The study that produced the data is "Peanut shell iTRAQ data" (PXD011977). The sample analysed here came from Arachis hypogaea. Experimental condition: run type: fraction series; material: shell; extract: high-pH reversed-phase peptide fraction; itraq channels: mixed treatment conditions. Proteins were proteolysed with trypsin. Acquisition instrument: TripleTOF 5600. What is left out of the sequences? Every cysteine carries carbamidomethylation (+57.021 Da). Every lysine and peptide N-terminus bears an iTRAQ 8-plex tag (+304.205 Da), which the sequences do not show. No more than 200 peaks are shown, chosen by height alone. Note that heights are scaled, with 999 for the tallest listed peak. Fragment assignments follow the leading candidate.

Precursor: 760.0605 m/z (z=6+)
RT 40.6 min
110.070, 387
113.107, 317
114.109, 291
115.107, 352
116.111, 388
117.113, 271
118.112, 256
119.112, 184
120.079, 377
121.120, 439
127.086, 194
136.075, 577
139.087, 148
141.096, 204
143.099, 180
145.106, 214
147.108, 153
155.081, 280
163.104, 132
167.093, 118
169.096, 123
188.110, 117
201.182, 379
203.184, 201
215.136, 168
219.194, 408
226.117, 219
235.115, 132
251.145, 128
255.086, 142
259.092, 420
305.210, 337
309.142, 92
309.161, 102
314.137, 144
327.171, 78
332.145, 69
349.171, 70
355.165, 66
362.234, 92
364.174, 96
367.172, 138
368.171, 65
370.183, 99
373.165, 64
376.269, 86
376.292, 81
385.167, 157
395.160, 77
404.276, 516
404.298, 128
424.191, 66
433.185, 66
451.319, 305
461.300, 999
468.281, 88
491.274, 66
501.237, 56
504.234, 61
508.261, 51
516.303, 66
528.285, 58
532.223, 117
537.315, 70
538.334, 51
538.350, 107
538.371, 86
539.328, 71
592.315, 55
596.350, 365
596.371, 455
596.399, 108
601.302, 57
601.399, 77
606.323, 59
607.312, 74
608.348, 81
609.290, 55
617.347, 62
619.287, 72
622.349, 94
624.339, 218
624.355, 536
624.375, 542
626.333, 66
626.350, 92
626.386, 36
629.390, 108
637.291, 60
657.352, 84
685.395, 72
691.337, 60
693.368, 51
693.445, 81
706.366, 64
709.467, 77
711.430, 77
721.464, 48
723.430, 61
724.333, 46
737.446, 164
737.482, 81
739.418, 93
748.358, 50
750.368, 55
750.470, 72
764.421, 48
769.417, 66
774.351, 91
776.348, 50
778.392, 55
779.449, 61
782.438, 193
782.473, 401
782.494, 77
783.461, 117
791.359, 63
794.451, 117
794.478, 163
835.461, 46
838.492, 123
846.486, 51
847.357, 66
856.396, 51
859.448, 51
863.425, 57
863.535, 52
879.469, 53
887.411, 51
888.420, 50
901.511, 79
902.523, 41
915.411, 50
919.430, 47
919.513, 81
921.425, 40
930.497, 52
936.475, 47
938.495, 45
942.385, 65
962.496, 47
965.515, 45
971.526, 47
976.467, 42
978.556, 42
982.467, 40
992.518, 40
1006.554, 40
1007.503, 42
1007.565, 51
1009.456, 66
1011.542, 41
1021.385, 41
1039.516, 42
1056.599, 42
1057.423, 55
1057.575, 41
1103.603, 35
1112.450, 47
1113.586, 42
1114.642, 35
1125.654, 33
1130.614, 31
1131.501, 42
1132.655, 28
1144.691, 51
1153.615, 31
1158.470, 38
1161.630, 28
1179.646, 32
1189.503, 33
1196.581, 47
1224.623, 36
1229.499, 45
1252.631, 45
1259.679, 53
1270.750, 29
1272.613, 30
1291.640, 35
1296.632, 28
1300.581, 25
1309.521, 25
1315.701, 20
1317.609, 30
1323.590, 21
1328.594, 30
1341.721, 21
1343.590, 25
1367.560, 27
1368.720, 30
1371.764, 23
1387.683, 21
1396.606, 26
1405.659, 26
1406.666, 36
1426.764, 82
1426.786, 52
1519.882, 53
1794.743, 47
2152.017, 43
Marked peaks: 110.07 (immonium H), 113.11 (reporter), 114.11 (reporter), 115.11 (reporter), 116.11 (reporter), 117.11 (reporter), 118.11 (reporter), 119.11 (reporter), 121.12 (reporter), 136.08 (immonium Y), 226.12 (int GPA), 305.21 (cleaved tag), 332.15 (int GHH), 376.29 (a1), 404.28 (b1), 451.32 (y1), 461.30 (b2), 538.35 (y2), 596.37 (a3), 624.38 (b3), 657.35 (y9++), 737.45 (b4), 769.42 (y11-H2O++), 782.47 (y4), 794.48 (b5), 901.51 (y5-H2O), 919.43 (b14-NH3++), 919.51 (y5), 1039.52 (y25+++), 1056.60 (y6), 1153.62 (y19-NH3++), 1224.62 (y8-H2O), 1387.68 (b23++), 1426.76 (y10)
Peptide call: VGYIGPATDFNYDHQHLGTGPQTLLEIAEGHHPFSK
Conf.: very likely, 90%
Mods: only the fixed ones; Precursor mass error: +0.3 ppm; Explained intensity: 38%; Protein: NADH dehydrogenase [ubiquinone] iron-sulfur protein 1, mitochondrial (Ahy_B03g062966, A0A444ZVU5); Protein positions: 381-416; Species: Arachis hypogaea; Stretches of unproven order: P6-N11, Y12-T23, L24-E26, A28-G30, P33-F34